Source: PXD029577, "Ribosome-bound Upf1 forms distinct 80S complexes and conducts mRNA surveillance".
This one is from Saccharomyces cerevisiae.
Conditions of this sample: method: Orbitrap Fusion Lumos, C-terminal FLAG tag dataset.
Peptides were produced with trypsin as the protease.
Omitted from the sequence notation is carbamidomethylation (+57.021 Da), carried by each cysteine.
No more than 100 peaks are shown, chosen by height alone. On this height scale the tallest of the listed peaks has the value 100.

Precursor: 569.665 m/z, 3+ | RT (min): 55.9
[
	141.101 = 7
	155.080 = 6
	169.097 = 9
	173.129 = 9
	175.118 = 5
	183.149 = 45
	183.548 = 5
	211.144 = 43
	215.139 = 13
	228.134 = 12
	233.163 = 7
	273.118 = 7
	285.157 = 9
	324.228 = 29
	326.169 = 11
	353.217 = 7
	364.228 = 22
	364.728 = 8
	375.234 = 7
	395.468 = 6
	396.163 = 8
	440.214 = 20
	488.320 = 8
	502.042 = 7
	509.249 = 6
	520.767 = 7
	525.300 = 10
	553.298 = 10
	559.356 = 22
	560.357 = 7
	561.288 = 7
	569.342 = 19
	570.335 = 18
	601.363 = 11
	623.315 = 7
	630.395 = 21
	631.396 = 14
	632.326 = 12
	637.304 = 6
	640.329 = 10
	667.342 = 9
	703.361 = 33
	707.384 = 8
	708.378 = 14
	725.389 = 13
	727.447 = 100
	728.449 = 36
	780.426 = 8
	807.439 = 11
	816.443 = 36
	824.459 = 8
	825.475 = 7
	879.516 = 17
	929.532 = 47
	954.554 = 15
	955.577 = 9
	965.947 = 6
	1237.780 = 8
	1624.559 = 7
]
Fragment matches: y_1+ +R 175.118, y_3+ +LS 375.234, y_4+ +L 488.320, y_5+ +A 559.356, y_6+ +A 630.395, y_7+ +P 727.447, y_7++ 364.228, b_6+ 640.329, a_2+ 173.129, internal-PLD 326.169, internal-LPAA 353.217, internal-PLDN 440.214, internal-PLDNI 553.298, internal-PLDNIN 667.342, y_7++ iso1 364.728, y_5+ iso1 560.357, y_6+ iso1 631.396, y_7+ iso1 728.449
Sequence: LSPLDNINLPAALLSR (confidence 98%)
Chemical formula: C76H131N21O23; Explained intensity: 37%; Bonds covered: 7 of 15; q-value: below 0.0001; From protein: DNA replication licensing factor MCM7 (MCM7, P38132); Residues: 578-593